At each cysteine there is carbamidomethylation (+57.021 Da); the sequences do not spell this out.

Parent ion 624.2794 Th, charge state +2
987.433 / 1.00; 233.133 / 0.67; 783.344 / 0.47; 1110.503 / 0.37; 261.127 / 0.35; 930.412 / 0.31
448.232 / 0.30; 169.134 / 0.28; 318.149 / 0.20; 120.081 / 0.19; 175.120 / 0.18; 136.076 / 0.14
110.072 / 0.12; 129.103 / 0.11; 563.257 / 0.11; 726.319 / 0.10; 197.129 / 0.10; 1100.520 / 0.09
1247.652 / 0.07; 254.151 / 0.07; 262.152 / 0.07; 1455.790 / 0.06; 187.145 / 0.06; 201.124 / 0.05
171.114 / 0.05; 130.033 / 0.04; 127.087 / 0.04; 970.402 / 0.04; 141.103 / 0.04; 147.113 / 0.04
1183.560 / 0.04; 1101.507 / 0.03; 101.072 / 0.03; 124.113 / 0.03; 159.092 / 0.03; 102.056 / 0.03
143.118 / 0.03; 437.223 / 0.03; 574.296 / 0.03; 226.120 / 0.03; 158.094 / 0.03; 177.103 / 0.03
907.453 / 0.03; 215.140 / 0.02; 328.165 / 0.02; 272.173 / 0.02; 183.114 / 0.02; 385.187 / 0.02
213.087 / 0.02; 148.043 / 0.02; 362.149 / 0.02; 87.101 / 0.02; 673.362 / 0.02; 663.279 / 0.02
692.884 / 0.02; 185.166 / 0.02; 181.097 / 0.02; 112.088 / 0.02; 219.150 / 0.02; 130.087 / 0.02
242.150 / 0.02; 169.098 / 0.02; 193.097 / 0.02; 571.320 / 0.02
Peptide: M[Oxidation]LGFGYDWSR, very high, 99%
Elemental formula: C57H78N14O16S
Theoretical neutral mass: 1246.5441 Da
Explained intensity: 70%
Backbone bonds with an ion: 9 of 9
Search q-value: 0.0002
Order not fixed by the main ion series: none
Fragment annotation: 112.088 -> imm R-NH3 | 120.081 -> imm F | 136.076 -> imm Y | 143.118 -> LG-CO internal | 158.094 -> y1-NH3 | 159.092 -> imm W | 171.114 -> LG internal | 175.120 -> y1 | 197.129 -> b2-CH4SO | 233.133 -> a2 | 254.151 -> b3-CH4SO | 261.127 -> b2 | 262.152 -> y2 | 318.149 -> b3 | 448.232 -> y3 | 563.257 -> y4 | 726.319 -> y5 | 783.344 -> y6 | 930.412 -> y7 | 970.402 -> y8-NH3 | 987.433 -> y8 | 1100.520 -> y9

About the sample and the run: Organism of origin: Enterobacter cloacae. Conditions of this sample: strain: ATCC 23355; material: cell lysate; extract: streptavidin enrichment of click-labelled proteins. Protein cleavage by trypsin. For these measurements the instrument was Q Exactive Plus. Fragment m/z values are singly charged equivalents where a charge could be assigned, and as recorded otherwise.